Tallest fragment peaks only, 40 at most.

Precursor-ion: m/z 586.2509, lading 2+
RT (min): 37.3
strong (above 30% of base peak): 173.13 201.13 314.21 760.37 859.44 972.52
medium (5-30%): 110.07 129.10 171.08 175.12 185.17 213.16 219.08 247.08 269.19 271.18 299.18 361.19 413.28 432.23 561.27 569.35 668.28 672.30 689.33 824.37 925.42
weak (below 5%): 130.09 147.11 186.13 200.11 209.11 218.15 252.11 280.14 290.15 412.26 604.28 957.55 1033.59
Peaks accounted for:
y1+: 147.11
y2+: 218.15
y6+: 668.28
y8+: 824.37
y9+: 925.42
b2+: 247.08
y1-H2O+: 129.10
y1-NH3+: 130.09
y2-NH3+: 201.13
y6-CH4SO+: 604.28
a2+: 219.08
Assignment: DMTGVGMM[Oxidation]DAK (0.50); alternatively DMTGVGM[Oxidation]MDAK (0.45)
Precursor neutral mass: 1170.487 Da
Probable co-eluting peptide: SIIVAQEAADR (2+, m/z 586.83): y1+ 175.12, y2+ 290.15, b3+ 314.21, y3+ 361.19, b4+ 413.28, y4+ 432.23, y5+ 561.27, y6+ 689.33, y7+ 760.37, y8+ 859.44, y9+ 972.52

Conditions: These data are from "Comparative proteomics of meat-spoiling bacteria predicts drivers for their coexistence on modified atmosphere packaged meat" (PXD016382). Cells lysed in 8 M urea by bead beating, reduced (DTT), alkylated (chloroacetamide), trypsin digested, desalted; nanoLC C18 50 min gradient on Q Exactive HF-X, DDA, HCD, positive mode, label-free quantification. Recorded for this sample: material: bacterial cells; medium: meat simulation medium; time: exponential growth phase. Enzymatic digestion was performed using trypsin. Fragmentation was carried out by HCD, with Q Exactive HF-X as the instrument.